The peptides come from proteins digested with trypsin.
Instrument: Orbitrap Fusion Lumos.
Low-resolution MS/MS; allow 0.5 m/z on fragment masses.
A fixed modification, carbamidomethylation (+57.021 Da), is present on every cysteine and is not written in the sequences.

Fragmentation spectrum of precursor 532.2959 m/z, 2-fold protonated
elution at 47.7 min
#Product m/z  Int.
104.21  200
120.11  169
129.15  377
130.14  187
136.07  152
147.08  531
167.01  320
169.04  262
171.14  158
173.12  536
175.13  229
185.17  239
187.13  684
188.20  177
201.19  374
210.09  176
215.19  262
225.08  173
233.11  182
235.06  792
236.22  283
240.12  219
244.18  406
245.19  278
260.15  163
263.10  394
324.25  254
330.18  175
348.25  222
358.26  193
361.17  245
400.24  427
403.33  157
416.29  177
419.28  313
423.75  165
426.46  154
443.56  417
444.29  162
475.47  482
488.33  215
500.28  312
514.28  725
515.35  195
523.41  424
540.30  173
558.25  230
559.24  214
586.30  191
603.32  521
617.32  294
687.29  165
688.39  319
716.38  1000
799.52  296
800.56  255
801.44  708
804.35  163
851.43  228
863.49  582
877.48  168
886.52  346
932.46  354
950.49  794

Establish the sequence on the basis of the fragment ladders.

The precursor has m/z 532.2959 and charge 2+, which gives a neutral mass of 1062.577 Da.

y ladder from the C-terminus, baseline water + proton = 19.018:
y1 147.08: +128.06 = K/Q
y2 260.15: +113.07 = L/I
y3 361.17: +101.02 = T
y4 475.47: +114.30 = N
y5 603.32: +127.85 = K/Q
y6 716.38: +113.06 = L/I
y7 863.49: +147.11 = a mass that would fit F, or M(+15.99)
y8 950.49: +87.00 = S
MH+ - last y ion: 113.09 = L/I

Take a proton (1.007) as the start and read the b series from the N-terminus:
b2 201.19: +200.18 = a gap consistent with A + E, or L/I + S, or T + V
b3 348.25: +147.06 = a mass that would fit F, or M(+15.99)
b(n) 804.35: +456.10 = a gap, not read here
Mass difference, last b ion to MH+ minus H2O: 241.22 = a gap consistent with K/Q + L/I

That gives LS[gap 147.06]L(K/Q)NTL(K/Q); these steps do not settle the rest. Leu and Ile weigh the same, so both are written L.

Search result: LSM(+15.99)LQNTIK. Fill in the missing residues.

147.06 = M(+15.99) (calculated 147.035)
The peptide's calculated mass is 1062.574 Da.

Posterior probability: 99%
Peaks accounted for: y1 = 147.08; y2 = 260.15; y3 = 361.17; y4 = 475.47; y5 = 603.32; y6 = 716.38; y7 = 863.49; y8 = 950.49; b2 = 201.19; b3 = 348.25; b7 = 804.35; y1-H2O = 129.15; y5-NH3 = 586.30; b3-H2O = 330.18; a2 = 173.12; precursor-H2O 2+ = 523.41